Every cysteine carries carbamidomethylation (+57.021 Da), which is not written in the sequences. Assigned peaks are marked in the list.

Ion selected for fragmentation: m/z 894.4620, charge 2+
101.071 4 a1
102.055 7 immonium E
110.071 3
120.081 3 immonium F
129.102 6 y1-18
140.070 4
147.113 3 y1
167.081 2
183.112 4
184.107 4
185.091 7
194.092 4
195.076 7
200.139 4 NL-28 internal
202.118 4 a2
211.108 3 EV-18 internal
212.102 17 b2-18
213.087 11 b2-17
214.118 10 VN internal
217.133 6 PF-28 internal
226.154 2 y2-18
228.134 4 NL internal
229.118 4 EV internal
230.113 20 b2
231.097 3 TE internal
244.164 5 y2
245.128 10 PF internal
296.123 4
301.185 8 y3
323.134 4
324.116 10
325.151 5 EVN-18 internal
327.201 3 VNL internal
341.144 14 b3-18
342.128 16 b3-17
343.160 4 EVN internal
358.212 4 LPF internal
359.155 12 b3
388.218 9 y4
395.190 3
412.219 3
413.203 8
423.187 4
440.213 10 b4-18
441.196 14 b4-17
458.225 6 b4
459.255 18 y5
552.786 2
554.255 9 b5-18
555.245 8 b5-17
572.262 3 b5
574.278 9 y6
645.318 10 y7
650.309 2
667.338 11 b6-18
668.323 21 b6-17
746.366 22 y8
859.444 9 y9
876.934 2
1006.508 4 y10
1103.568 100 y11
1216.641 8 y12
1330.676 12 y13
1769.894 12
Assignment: QTEVNLPFITADASGPK - 99%
Theoretical neutral mass: 1786.9101 Da | Error: -0.4 ppm | Matched intensity: 84% | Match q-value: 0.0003 | Precursor neutral mass: 1786.909 Da | Residues the ladder does not order: Q1-T2

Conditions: Protease: trypsin. Analysis was carried out on Q Exactive. Where isotope peaks gave a fragment's charge, it was converted to its singly charged m/z.